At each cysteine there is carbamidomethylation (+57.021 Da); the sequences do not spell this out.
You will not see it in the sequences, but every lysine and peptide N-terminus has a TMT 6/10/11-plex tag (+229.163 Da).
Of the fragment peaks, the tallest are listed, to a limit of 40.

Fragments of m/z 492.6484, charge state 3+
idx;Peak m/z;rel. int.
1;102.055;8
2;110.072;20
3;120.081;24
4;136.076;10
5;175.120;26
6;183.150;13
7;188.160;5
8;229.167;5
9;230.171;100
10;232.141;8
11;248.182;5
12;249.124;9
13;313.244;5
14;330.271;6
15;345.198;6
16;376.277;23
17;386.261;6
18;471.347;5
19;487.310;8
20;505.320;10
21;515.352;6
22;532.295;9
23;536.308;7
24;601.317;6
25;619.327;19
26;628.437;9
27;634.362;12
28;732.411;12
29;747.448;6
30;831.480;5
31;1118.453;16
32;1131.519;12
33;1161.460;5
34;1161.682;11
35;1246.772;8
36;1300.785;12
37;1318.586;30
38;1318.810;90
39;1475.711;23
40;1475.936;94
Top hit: GSSASLVLKR
Probability correct: 90%
Modifications: only the fixed ones
Formula: C59[13C]8H120N16[15N]2O18
Precursor error: -0.2 ppm
Intensity explained: 41%
Backbone bonds with an ion: 5 of 9
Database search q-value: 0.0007
Protein: Solute carrier family 25 member 3 (SLC25A3, Q00325)
Position in protein: 296-305
Taxon: Homo sapiens
Order taken from the database: G1-A4, L8-K9
Fragment assignments: [(230.171, "intact tag"), (1475.936, "precursor"), (175.120, "y1"), (619.327, "b5"), (732.411, "b6"), (532.295, "b4"), (628.437, "y3-NH3"), (515.352, "y2-NH3"), (601.317, "b5-H2O"), (831.480, "b7")]

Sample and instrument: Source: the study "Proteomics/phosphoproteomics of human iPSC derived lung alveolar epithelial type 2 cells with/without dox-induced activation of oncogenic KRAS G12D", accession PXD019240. Sample origin: Homo sapiens. Experimental condition: strain: iPSC line with NKX2-1 GFP and SFTPC tdTomato reporters; material: iPSC-derived alveolar epithelial type 2 cells; genotype: doxycycline-inducible KRAS G12D in AAVS1; extract: whole proteome; tmt mix: doxycycline vs vehicle. The proteins underwent trypsin digestion. Data were collected on Q Exactive HF-X. Fragment m/z values are singly charged equivalents where a charge could be assigned, and as recorded otherwise.